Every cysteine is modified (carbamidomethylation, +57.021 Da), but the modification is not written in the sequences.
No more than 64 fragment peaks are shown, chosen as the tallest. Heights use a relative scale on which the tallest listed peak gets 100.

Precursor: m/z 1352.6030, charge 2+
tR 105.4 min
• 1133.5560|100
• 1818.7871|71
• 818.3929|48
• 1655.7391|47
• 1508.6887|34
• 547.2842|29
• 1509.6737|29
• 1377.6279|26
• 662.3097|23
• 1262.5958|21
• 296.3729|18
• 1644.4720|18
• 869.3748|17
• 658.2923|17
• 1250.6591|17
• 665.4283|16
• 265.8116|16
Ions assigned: {"1133.5560": "y11", "1818.7871": "y16", "818.3929": "y8", "1655.7391": "y15", "1508.6887": "y14", "547.2842": "y5", "1377.6279": "y13", "662.3097": "y6", "1262.5958": "y12", "869.3748": "b8-NH3", "658.2923": "b6"}
Best hit: ALCQNADIYFMDEPFAGVDAATER, probability 90%
Calculated mass: 2703.1945 Da; Error: -1.1 ppm; Share of listed intensity explained: 79%; Protein: Manganese transport system ATP-binding protein MntB (mntB, O34338); Species: Bacillus subtilis

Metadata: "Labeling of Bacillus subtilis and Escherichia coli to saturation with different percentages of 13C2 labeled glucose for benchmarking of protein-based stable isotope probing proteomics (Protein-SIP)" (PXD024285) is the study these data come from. The study covers Escherichia coli and Bacillus subtilis subsp. subtilis 6051-HGW. Conditions of this sample: strain: ATCC 6051; material: cells; medium: Bacillus minimal medium with glucose; treatment: glucose-2-13C labeling; dose: 0% 13C2 glucose (natural abundance). Peptides were produced with trypsin as the protease. Instrument = Q Exactive Plus; fragmentation = HCD.